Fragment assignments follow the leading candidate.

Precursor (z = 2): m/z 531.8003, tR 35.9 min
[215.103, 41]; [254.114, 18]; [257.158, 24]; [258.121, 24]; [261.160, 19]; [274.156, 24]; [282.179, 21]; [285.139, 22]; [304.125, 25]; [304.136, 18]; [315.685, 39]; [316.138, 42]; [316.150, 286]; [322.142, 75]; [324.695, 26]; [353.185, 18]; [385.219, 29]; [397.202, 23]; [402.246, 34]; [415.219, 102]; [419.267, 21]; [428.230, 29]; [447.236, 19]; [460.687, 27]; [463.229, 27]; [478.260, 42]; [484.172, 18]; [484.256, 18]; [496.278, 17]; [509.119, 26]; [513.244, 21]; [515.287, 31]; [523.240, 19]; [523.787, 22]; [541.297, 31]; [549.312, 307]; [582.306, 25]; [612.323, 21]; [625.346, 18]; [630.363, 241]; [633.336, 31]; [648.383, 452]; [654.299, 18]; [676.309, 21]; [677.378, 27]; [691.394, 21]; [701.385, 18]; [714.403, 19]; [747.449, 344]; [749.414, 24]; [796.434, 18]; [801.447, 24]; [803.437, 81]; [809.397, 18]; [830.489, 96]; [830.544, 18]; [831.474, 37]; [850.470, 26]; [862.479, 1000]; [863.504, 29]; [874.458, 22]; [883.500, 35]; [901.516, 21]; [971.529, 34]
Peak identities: 215.103 (int VD), 257.158 (y2-NH3), 316.150 (b3), 324.695 (y5++), 385.219 (y3-NH3), 402.246 (y3), 415.219 (b4), 496.278 (b5-H2O), 549.312 (y4), 648.383 (y5), 747.449 (y6), 862.479 (y7)
Peptide call: TVDVVFQVR
Probability correct: 99%
PTMs: none; Theoretical neutral mass: 1061.5869 Da; Bonds covered: 5 of 8; Taxon: Caulobacter vibrioides; Precursor neutral mass: 1061.586 Da; Order not shown by the fragments: T1-V2, Q7-R9

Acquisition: Species sampled: Caulobacter vibrioides NA1000. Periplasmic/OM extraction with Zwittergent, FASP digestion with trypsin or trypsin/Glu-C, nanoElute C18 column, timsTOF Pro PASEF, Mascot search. The sample: strain: NA1000; medium: PYE. Protease: trypsin. Spectra were acquired on timsTOF Pro.